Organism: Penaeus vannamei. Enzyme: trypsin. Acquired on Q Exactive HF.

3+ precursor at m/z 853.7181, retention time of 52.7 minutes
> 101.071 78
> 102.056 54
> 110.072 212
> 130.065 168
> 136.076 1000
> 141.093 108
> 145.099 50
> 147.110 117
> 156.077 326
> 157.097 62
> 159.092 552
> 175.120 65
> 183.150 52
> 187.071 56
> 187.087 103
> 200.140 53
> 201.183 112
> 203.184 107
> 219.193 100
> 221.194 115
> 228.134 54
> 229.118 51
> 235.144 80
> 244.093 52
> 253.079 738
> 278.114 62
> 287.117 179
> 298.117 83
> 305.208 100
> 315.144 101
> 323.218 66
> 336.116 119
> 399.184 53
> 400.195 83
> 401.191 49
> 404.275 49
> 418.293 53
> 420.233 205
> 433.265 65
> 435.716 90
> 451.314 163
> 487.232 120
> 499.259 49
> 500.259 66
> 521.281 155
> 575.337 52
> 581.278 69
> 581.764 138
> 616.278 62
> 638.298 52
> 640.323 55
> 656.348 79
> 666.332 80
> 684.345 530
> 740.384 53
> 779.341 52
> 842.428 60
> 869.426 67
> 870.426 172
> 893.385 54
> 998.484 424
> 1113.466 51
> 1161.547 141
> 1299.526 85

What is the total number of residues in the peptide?
The peptide has 18 residues.

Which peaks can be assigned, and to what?
immonium Q at 101.071 | immonium E at 102.056 | immonium H at 110.072 | immonium Y at 136.076 | y1 at 156.077 | int(VG) at 157.097 | immonium W at 159.092 | int(GE) at 187.071 | int(GEG) at 244.093 | int(YN) at 278.114 | y2 at 287.117 | int(WQ) at 315.144 | y3 at 400.195 | b1 at 420.233 | y4 at 487.232 | b2 at 521.281 | y5 at 616.278 | a3 at 656.348 | b3-H2O at 666.332 | b3 at 684.345 | y6 at 779.341 | a4 at 842.428 | b4 at 870.426 | y7 at 893.385 | b5 at 998.484 | y9 at 1113.466 | b6 at 1161.547 | y11 at 1299.526

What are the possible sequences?
(+304.21)-DTYWQYVGEGYNYESIMH 99%

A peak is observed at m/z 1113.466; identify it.
At m/z 1113.466: y9, corresponding to the last 9 residues (GYNYESIMH), charge 1+.

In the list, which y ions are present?
y1, y2, y3, y4, y5, y6, y7, y9 and y11.

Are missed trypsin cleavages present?
Missed sites: 0.

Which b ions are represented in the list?
b1, b2, b3, b4, b5 and b6.